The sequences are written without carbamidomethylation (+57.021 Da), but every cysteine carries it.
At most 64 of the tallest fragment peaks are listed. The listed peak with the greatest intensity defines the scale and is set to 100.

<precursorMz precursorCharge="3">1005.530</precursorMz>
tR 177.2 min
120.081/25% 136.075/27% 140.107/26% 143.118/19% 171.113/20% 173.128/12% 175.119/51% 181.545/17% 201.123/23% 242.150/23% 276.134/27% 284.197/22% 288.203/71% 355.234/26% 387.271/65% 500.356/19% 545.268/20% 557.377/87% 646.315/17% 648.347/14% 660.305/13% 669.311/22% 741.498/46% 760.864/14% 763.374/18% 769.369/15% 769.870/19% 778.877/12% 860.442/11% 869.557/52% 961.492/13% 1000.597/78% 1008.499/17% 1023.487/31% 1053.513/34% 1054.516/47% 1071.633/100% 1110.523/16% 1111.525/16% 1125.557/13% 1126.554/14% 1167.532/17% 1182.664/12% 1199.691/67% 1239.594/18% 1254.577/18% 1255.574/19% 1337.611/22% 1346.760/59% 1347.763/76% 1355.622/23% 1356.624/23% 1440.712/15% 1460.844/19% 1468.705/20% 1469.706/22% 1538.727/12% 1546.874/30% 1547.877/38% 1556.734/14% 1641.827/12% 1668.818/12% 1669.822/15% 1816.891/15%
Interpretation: AVTGYRDPYSGSTISLFQAMQK[Propionyl]GLVLR, probable, 90%
Elemental formula: C135H216N36O40S
Share of listed intensity explained: 79%
Bond coverage: 20 of 26
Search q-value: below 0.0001
Protein's organism: Homo sapiens
Precursor neutral mass: 3013.568 Da
Annotation: F immonium (120.081), Y immonium (136.075), a2 (143.118), b2 (171.113), int VT-28 (173.128), y1 (175.119), int VT (201.123), int K[Propionyl]G (242.150), int FQ (276.134), y2 (288.203), int K[Propionyl]GL (355.234), y3 (387.271), y4 (500.356), y5 (557.377), b6 (648.347), b13-18(2+) (669.311), y6 (741.498), b7 (763.374), b15-18(2+) (769.369), b15-18(2+)+i (769.870), y7 (869.557), y8 (1000.597), b9 (1023.487), y9 (1071.633), b10 (1110.523), b10+i (1111.525), b11 (1167.532), y10-17 (1182.664), y10 (1199.691), b12 (1254.577), b12+i (1255.574), b13-18 (1337.611), y11 (1346.760), y11+i (1347.763), b13 (1355.622), b13+i (1356.624), a14 (1440.712), b14 (1468.705), b14+i (1469.706), y13 (1546.874), y13+i (1547.877), b16 (1668.818), b16+i (1669.822)

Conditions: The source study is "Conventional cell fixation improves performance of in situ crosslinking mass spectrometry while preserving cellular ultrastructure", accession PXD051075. Species in the dataset: Escherichia coli and Homo sapiens. The enzyme used for digestion was trypsin. Note that the data were acquired on Orbitrap Eclipse with HCD fragmentation.